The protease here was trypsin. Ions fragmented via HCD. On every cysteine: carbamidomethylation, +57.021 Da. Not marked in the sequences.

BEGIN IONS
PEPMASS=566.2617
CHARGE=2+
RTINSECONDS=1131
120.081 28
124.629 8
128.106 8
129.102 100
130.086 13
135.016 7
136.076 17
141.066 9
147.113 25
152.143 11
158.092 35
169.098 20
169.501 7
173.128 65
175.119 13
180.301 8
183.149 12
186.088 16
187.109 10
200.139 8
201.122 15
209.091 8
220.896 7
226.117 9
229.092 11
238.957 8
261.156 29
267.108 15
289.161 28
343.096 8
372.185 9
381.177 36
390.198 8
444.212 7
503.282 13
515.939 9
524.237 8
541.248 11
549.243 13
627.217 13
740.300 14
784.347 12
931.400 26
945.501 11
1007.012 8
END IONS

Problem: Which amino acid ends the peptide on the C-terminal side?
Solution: R, arginine.

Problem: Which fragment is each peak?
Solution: 175.119 (y1) | 289.161 (y2) | 541.248 (y4) | 931.400 (y7) | 201.122 (b2) | 158.092 (y1-NH3) | 173.128 (a2) | 120.081 (imm F)

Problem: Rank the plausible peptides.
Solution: SIFNEHDNR
Assignment confidence: 98%
Also possible: n/a

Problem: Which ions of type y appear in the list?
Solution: y1, y2, y4 and y7.

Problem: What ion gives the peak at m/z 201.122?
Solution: The annotation at m/z 201.122 is b2, which stands for the first 2 residues (SI), charge 1+.